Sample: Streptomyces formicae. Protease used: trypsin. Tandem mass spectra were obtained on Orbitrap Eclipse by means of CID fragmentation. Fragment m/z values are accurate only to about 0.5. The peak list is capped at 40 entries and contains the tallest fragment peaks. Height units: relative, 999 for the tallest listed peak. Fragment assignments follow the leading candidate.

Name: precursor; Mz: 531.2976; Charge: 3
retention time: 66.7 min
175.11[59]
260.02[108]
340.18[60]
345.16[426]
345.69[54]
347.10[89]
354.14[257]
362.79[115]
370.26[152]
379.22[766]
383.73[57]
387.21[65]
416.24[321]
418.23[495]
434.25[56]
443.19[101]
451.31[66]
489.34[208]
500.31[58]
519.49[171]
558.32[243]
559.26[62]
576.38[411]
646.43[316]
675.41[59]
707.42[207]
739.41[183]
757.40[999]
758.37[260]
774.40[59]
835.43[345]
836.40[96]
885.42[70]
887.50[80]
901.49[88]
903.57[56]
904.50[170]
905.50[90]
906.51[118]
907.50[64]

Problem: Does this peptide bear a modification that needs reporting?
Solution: Yes, namely a TMTpro tag on the N-terminus.

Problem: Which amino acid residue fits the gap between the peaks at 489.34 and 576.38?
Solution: The gap amounts to 87.04; the matching residue is serine (S) at residue mass 87.03.

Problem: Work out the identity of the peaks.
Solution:
175.11 → y1
387.21 → y3
757.40 → y7
379.22 → y7++
885.42 → y8
443.19 → y8++
489.34 → b2
576.38 → b3
707.42 → b4
835.43 → b5
418.23 → b5++
739.41 → y7-H2O
434.25 → y8-H2O++
558.32 → b3-H2O
370.26 → y3-NH3 or y7-H2O++
758.37 → y7 iso1
836.40 → b5 iso1

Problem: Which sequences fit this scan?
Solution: (tmtpro)-AISMQPTDGLVR
Confidence: 0.99